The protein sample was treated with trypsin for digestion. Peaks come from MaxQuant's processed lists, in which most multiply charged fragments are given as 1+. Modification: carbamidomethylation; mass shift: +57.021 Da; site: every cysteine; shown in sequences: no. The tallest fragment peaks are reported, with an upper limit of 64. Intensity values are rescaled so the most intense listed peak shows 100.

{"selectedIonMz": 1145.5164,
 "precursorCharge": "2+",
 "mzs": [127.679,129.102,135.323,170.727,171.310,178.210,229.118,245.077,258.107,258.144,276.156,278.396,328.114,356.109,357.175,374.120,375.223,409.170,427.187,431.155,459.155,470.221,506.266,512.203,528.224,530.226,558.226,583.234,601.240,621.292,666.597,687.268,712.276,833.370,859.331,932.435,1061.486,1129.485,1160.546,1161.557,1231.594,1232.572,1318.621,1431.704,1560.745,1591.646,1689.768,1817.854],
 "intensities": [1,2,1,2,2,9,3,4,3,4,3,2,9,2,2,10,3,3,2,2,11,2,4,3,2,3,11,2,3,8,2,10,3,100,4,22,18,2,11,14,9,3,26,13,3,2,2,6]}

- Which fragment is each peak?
  - 276.156: y2 +EK
- 375.223: y3 +V
- 506.266: y4 +M
- 621.292: y5 +D
- 833.370: y7 +PD
- 932.435: y8 +V
- 1061.486: y9 +E
- 1160.546: y10 +V
- 1231.594: y11 +A
- 1318.621: y12 +S
- 1431.704: y13 +L
- 1560.745: y14 +E
- 1817.854: y17 +GAE
- 245.077: b2 +ED
- 374.120: b3 +E
- 601.240: b6 +VGA
- 859.331: b8 +EE
- 129.102: y1-H2O
- 258.144: y2-H2O
- 356.109: b3-H2O
- 512.203: b5-H2O
- 583.234: b6-H2O
- 712.276: b7-H2O
- 229.118: internal EV
- 258.107: internal GAE
- 328.114: internal PDD
- 357.175: internal EVGA
- 459.155: internal PDDM
- 558.226: internal PDDMV
- 687.268: internal PDDMVE
- 1161.557: y10 13C

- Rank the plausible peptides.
  EDEVGAEELSAVEVPDDMVEK
Conf.: secure, 99%

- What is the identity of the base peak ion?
  m/z 833.370: y7, the last 7 residues (PDDMVEK), charge 1+.

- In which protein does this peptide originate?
  Protein HGH1 homolog (LOC113509017, A0A7E5X5L4, Trichoplusia ni), residues 328 to 348.

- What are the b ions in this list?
  b2, b3, b6 and b8.